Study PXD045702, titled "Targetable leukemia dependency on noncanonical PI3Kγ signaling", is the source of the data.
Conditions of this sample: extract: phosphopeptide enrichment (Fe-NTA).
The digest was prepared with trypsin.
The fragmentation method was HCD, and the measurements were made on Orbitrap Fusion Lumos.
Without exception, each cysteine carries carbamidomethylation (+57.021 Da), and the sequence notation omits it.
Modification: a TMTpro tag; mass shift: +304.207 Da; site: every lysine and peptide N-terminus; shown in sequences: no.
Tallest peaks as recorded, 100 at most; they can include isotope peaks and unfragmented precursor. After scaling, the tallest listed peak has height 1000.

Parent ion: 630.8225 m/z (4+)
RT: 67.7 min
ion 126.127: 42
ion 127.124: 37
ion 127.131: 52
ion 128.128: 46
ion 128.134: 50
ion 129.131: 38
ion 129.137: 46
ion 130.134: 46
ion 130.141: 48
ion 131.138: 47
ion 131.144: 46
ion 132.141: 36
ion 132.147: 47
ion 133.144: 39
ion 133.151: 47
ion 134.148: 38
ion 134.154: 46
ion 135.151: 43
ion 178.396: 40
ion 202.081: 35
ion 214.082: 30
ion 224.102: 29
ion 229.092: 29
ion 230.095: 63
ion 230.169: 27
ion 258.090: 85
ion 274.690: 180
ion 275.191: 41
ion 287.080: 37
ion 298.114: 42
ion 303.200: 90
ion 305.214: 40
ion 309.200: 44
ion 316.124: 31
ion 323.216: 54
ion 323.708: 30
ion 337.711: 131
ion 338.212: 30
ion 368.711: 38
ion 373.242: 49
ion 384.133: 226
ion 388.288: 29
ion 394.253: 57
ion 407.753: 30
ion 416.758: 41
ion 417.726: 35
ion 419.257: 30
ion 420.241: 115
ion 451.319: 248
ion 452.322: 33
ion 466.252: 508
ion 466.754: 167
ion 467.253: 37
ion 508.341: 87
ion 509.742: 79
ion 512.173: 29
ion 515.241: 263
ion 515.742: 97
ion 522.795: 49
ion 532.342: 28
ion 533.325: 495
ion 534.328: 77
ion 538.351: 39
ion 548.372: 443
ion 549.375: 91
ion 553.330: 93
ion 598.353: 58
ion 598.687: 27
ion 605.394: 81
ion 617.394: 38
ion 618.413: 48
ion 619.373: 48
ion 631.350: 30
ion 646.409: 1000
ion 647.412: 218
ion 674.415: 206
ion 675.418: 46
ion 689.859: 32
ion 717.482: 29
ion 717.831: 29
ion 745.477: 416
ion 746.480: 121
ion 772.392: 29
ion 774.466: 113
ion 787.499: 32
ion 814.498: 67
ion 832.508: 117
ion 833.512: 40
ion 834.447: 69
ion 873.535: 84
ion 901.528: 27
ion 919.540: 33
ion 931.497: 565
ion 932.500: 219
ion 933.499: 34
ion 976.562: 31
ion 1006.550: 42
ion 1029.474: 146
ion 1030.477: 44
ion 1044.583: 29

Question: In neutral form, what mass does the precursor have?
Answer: Evaluating 4 × (m/z − 1.00728) gives 2519.261 Da.

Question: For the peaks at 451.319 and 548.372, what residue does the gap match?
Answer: The spacing of 97.053 matches proline (P), whose residue mass is 97.053.

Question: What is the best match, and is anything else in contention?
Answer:
1. DLLVSSGSNNSLPCGS[Phospho]PK 99%

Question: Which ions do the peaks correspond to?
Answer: 451.319 -> y(1), 548.372 -> y(2), 274.690 -> y(2) 2+, 772.392 -> y(4), 1029.474 -> y(6), 515.241 -> y(6) 2+, 420.241 -> b(1), 533.325 -> b(2), 646.409 -> b(3), 745.477 -> b(4), 832.508 -> b(5), 919.540 -> b(6), 976.562 -> b(7), 617.394 -> y(3)-H3PO4, 309.200 -> y(3)-H3PO4 2+, 674.415 -> y(4)-H3PO4, 337.711 -> y(4)-H3PO4 2+, 834.447 -> y(5)-H3PO4, 417.726 -> y(5)-H3PO4 2+, 931.497 -> y(6)-H3PO4, 466.252 -> y(6)-H3PO4 2+, 1044.583 -> y(7)-H3PO4, 522.795 -> y(7)-H3PO4 2+, 814.498 -> b(5)-H2O, 901.528 -> b(6)-H2O, 618.413 -> a(3), 717.482 -> a(4), 202.081 -> int. SN, 229.092 -> int. NN, 230.095 -> int. PC-CO, 258.090 -> int. PC, 298.114 -> int. SNN-H2O, 316.124 -> int. SNN, 305.214 -> intact tag, 126.127 -> reporter, 127.124 -> reporter, 127.131 -> reporter, 128.128 -> reporter, 128.134 -> reporter, 129.131 -> reporter, 129.137 -> reporter, 130.134 -> reporter, 130.141 -> reporter, 131.138 -> reporter, 131.144 -> reporter, 132.141 -> reporter, 132.147 -> reporter, 133.144 -> reporter, 133.151 -> reporter, 134.148 -> reporter, 134.154 -> reporter, 135.151 -> reporter, 275.191 -> y(2) 2+ 13C, 338.212 -> y(4)-H3PO4 2+ 13C, 452.322 -> y(1) 13C, 466.754 -> y(6)-H3PO4 2+ 13C, 467.253 -> y(6)-H3PO4 2+ 13C2, 515.742 -> y(6) 2+ 13C, 534.328 -> b(2) 13C, 549.375 -> y(2) 13C, 647.412 -> b(3) 13C, 675.418 -> y(4)-H3PO4 13C, 746.480 -> b(4) 13C, 833.512 -> b(5) 13C, 932.500 -> y(6)-H3PO4 13C, 933.499 -> y(6)-H3PO4 13C2, 1030.477 -> y(6) 13C

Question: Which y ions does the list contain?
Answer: y1, y2, y4 and y6.